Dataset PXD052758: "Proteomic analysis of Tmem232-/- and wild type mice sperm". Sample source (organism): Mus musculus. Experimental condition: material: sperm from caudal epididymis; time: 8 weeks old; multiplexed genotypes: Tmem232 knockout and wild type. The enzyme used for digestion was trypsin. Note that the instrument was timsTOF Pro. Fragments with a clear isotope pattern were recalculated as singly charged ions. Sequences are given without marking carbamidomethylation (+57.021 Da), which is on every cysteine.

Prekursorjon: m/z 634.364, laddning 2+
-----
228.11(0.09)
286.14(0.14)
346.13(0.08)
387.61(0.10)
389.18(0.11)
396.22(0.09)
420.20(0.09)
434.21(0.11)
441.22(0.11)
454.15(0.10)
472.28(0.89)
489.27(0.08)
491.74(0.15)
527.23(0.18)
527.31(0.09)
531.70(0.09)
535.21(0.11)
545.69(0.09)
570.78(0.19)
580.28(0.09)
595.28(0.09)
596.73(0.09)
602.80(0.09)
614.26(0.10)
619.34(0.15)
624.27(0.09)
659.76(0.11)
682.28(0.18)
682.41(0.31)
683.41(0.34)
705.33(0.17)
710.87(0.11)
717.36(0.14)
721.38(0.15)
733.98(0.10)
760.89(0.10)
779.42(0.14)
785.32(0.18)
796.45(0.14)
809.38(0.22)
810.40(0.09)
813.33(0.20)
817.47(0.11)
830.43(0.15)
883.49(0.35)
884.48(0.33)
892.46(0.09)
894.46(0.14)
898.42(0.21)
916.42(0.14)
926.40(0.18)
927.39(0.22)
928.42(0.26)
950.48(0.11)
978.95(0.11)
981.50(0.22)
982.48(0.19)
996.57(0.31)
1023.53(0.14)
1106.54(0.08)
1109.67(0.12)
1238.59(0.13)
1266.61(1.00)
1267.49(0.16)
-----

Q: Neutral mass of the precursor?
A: First m/z − 1.00728, then × 2: 1266.713 Da.

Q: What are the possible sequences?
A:
  ASLLSNPIPEVK (confident, 99%)

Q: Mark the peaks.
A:
- b_5, 472.28
- y_6, 682.41
- b_8-NH3, 779.42
- b_8, 796.45
- y_8, 883.49
- y_9, 996.57
- y_10, 1109.67

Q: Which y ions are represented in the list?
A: y6, y8, y9 and y10.

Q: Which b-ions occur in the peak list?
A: b5 and b8.